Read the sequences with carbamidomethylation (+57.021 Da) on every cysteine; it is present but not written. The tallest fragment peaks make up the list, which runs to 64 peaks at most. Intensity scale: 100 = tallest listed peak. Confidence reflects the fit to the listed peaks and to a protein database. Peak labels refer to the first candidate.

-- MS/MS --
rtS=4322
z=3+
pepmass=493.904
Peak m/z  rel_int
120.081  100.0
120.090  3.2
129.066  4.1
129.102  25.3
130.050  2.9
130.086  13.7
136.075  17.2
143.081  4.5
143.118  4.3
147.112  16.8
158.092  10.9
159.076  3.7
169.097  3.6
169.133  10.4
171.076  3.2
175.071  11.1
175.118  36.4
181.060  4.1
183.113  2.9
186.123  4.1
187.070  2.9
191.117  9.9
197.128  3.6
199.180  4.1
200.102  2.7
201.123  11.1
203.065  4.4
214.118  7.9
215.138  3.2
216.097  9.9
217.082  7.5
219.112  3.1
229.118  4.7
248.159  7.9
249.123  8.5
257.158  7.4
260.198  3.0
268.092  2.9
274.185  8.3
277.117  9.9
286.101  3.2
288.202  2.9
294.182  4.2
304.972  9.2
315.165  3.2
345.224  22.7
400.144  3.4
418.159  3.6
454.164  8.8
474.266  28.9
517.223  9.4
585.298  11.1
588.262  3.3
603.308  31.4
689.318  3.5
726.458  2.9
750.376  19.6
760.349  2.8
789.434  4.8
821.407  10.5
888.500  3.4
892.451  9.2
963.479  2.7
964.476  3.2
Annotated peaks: y1+ (175.118) | y2+ (274.185) | y3+ (345.224) | y4+ (474.266) | y5+ (603.308) | y6+ (750.376) | y7+ (821.407) | y8+ (892.451) | y9+ (963.479) | b2+ (203.065) | b4+ (418.159) | b5+ (517.223) | b6+ (588.262) | y1-NH3+ (158.092) | y2-NH3+ (257.158) | y5-H2O+ (585.298) | b3-H2O+ (286.101) | b4-H2O+ (400.144) | a2+ (175.071) | int AA (143.081) | int NV-CO (186.123) | int AF-CO (191.117) | int NV (214.118) | int TN (216.097) | int AF (219.112) | int FE-CO (249.123) | int FE (277.117) | int TNV (315.165) | Imm-F (120.081) | y9+ iso1 (964.476)
Putative peptide: DSTNVAAAFEEAVR
Chance of being right: 99%
Modified residues: none
Elemental formula: C62H98N18O24
Explained intensity: 65%
Bonds covered: 11 of 13
Neutral mass: 1478.690 Da

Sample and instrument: In terms of species, the sample is from Mus musculus. Sample details: material: male germ cells; fraction: fraction 1. Digestion enzyme: trypsin. The instrument in this experiment was Q Exactive HF; ions were fragmented by HCD.